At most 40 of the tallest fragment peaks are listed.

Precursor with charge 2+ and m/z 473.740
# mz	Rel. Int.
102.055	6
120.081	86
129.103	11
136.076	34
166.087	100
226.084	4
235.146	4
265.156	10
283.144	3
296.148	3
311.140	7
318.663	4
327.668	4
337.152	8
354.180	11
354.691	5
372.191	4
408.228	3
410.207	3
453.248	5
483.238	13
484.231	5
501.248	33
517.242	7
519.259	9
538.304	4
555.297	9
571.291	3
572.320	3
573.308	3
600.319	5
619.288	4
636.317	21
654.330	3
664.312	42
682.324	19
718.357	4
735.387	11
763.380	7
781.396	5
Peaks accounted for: 166.09 -> y1 | 265.16 -> y2 | 372.19 -> b3 | 519.26 -> b4 | 682.32 -> b5 | 781.40 -> b6 | 226.08 -> b2-H2O | 354.18 -> b3-H2O | 501.25 -> b4-H2O | 664.31 -> b5-H2O | 763.38 -> b6-H2O | 102.06 -> a1 | 654.33 -> a5 | 283.14 -> FY-CO internal | 311.14 -> FY internal | 538.30 -> KFYV internal | 120.08 -> imm F | 136.08 -> imm Y
Best candidate: ENKFYVF
Conf.: good, 95%
Not ruled out: n/a
Modifications: none
Elemental formula: C47H63N9O12
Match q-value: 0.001
Precursor neutral mass: 945.465 Da
Peptide ends: one end was not made by the enzyme

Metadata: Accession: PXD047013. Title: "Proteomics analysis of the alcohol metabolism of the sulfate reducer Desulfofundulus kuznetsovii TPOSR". Species: Desulfofundulus sp. TPOSR. Cleavage enzyme: trypsin. Instrument: Orbitrap Exploris 480; fragmentation: HCD.